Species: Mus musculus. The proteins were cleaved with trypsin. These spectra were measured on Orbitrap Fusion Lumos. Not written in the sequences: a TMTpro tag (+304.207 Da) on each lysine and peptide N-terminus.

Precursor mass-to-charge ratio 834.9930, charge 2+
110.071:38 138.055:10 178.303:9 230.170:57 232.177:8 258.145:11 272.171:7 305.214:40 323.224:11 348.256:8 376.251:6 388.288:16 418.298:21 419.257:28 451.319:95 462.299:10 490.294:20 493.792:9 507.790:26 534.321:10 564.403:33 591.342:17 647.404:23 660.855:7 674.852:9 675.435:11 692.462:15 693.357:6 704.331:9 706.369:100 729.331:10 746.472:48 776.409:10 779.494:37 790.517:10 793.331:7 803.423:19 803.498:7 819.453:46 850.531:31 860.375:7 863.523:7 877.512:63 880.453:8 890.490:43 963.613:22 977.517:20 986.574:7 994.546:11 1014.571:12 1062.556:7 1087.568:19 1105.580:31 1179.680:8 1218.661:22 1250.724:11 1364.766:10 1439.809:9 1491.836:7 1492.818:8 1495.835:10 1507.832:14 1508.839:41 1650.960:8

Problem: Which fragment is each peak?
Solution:
* 451.319 = y1
* 564.403 = y2
* 692.462 = y3
* 779.494 = y4
* 850.531 = y5
* 963.613 = y6
* 1179.680 = y8
* 1250.724 = y9
* 419.257 = b1
* 490.294 = b2
* 591.342 = b3
* 706.369 = b4
* 819.453 = b5
* 890.490 = b6
* 977.517 = b7
* 1105.580 = b8
* 1218.661 = b9
* 675.435 = y3-NH3
* 1087.568 = b8-H2O
* 462.299 = a2
* 305.214 = tag ion

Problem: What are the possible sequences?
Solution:
* NATDIASQIK: very high, 99%

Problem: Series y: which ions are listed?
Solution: y1, y2, y3, y4, y5, y6, y8 and y9.

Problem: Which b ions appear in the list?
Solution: b1, b2, b3, b4, b5, b6, b7, b8 and b9.